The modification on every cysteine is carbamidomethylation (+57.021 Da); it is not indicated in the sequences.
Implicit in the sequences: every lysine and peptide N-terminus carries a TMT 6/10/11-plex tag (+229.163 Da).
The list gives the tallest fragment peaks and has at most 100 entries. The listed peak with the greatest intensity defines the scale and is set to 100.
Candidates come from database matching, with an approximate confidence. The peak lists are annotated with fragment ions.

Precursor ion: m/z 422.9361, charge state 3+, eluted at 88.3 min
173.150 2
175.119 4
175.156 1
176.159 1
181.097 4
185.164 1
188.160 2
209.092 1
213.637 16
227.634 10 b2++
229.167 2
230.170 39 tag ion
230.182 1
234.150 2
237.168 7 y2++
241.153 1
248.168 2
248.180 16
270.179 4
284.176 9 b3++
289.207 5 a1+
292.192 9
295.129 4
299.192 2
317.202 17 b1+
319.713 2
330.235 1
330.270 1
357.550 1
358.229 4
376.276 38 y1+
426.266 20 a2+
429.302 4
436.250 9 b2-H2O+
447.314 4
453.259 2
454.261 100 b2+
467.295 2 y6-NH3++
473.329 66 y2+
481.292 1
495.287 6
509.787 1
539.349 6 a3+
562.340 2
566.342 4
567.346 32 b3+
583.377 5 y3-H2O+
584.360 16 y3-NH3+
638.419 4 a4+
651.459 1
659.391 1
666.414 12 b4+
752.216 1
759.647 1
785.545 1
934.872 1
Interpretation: SHLVQPK (99%)
Modifications: only the fixed ones | Elemental formula: C52[13C]8H101N13[15N]2O14 | Calculated monoisotopic mass: 1265.7862 Da | Error: +0.3 ppm | Explained intensity: 77% | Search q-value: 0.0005 | From protein: Golgin subfamily A member 4 (GOLGA4, Q13439) | Protein positions: 1910-1916 | Protein's organism: Homo sapiens

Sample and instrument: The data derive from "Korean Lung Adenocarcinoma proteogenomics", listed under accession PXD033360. Sample organism: Homo sapiens. Conditions of this sample: material: lung tissue; clinical group: never-smoker lung adenocarcinoma without EGFR or ALK alteration; extract: tryptic peptides, high-pH reversed-phase fraction, global proteome; fraction: 13. Protease for the digest: trypsin. Fragmentation: HCD; instrument: Q Exactive.